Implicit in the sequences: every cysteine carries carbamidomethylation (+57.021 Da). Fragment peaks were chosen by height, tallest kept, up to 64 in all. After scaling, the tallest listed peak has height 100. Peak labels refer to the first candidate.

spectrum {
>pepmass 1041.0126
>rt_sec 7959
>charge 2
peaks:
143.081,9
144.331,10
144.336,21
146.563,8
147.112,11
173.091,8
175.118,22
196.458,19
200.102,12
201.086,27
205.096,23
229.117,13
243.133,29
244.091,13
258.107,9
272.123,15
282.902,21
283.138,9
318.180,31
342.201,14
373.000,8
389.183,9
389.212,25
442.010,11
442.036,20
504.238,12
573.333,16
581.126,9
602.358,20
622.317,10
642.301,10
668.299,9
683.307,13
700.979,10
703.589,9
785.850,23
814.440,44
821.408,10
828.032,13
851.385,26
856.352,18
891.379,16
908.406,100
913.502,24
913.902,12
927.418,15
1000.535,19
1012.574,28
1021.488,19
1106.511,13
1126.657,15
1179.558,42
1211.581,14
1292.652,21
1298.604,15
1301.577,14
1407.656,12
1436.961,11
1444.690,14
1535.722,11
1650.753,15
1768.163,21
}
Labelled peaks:
m/z 147.112: y1 +K
m/z 389.212: y3 +NQ
m/z 504.238: y4 +D
m/z 851.385: y7 +PSY
m/z 908.406: y8 +G
m/z 1021.488: y9 +I
m/z 1179.558: y11 +GT
m/z 1292.652: y12 +L
m/z 1407.656: y13 +D
m/z 1535.722: y14 +Q
m/z 1650.753: y15 +D
m/z 205.096: b2 +FG
m/z 318.180: b3 +L
m/z 891.379: y8-NH3
m/z 342.201: internal LLD
Peptide: FGLLDQDLGTIGPSYDNQK (99%)
PTMs: none
Formula: C92H141N23O32
Calculated mass: 2080.0113 Da
Mass error: -0.3 ppm
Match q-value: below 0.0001
Taxon: Sparus aurata
Observed mass: 2080.011 Da

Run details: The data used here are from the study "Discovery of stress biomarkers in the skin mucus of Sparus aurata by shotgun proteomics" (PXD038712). Taxon: Sparus aurata. Sample details: material: skin mucus; treatment: repeated net-handling. Proteins were proteolysed with trypsin. Mass spectrometer used: Q Exactive.